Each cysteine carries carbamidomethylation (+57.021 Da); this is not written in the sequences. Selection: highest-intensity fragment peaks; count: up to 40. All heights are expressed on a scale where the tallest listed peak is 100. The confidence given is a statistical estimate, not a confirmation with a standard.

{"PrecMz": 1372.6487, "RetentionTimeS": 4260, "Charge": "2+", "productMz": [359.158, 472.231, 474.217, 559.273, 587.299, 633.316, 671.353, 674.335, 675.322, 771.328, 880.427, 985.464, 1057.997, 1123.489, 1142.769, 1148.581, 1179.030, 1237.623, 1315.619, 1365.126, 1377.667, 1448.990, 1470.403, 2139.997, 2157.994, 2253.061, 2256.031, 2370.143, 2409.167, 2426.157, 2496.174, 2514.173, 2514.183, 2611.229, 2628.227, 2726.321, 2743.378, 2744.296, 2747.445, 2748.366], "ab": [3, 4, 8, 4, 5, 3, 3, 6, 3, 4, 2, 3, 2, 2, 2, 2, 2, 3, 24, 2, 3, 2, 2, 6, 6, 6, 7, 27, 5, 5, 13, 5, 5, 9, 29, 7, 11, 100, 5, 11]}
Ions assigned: 474.217 y5 | 587.299 y6 | 674.335 y7 | 633.316 b6 | 2157.994 b20 | 2370.143 b22 | 2514.183 b24 | 2139.997 b20-H2O | 2253.061 b21-H2O | 2409.167 b23-H2O | 2496.174 b24-H2O | 2611.229 b25-H2O | 2744.296 prec
Sequences that fit:
1. TLSSMIMEDTSGDYKNALLSLVGSDP (prob. 60%)
Measured neutral mass: 2743.283 Da

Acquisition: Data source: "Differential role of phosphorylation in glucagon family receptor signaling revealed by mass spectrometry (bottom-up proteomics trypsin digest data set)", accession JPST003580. The sample was prepared from Homo sapiens. Experimental condition: strain: FreeStyle 293-F; material: cells; treatment: vehicle (DMSO); time: 10 min. The protein sample was treated with trypsin for digestion.